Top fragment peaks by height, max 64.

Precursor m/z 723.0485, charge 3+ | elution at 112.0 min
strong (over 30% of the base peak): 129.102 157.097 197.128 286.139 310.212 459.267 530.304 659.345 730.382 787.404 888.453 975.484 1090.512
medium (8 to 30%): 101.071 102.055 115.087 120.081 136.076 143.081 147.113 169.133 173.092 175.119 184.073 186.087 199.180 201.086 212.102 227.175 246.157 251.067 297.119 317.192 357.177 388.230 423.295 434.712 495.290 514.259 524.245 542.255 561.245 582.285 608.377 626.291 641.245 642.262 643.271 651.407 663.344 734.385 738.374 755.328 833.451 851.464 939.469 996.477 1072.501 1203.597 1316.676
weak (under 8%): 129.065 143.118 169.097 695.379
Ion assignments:
y1 +R: 175.119
y2 +A: 246.157
y3 +A: 317.192
y4 +A: 388.230
y5 +A: 459.267
y6 +A: 530.304
y7 +E: 659.345
y8 +A: 730.382
y9 +G: 787.404
y10 +T: 888.453
y11 +S: 975.484
y12 +D: 1090.512
y13 +L: 1203.597
y14 +L: 1316.676
b2 +GV: 157.097
b3 +E: 286.139
b4 +A: 357.177
b7 +GGA: 542.255
b9 +PV: 738.374
b10 +I: 851.464
y12-H2O: 1072.501
b7-H2O: 524.245
b10-H2O: 833.451
a2: 129.102
a7: 514.259
int AG-CO: 101.071
int AA-CO: 115.087
int AG: 129.065
int AA: 143.081
int AP: 169.097
int PV-CO: 169.133
int EA-CO: 173.092
int AGG: 186.087
int PV: 197.128
int IL-CO: 199.180
int EA: 201.086
int IL: 227.175
int PVI: 310.212
int PVIL: 423.295
int PVILLD: 651.407
immonium E: 102.055
Proposed sequence: GVEAGGAPVILLDSTGAEAAAAAR
Confidence: firm
Mods: none
Formula: C92H155N27O33
Calculated mass: 2166.1281 Da
Precursor mass error: -2.0 ppm
Explained intensity: 79%
Bond coverage: 19 of 23
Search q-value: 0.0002
From protein: Rhodanese domain-containing protein (D9Q98_008717, A0A9D4YU82)
Protein's organism: Chlorella vulgaris
Neutral mass: 2166.124 Da

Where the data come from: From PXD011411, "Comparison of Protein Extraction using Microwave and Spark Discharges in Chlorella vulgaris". The sample analysed here came from Chlorella vulgaris. Sample details: material: whole cells; treatment: spark discharge; extract: pellet; time: directly processed. The enzyme used for digestion was trypsin. Instrument used: Q Exactive. Fragmentation used: HCD.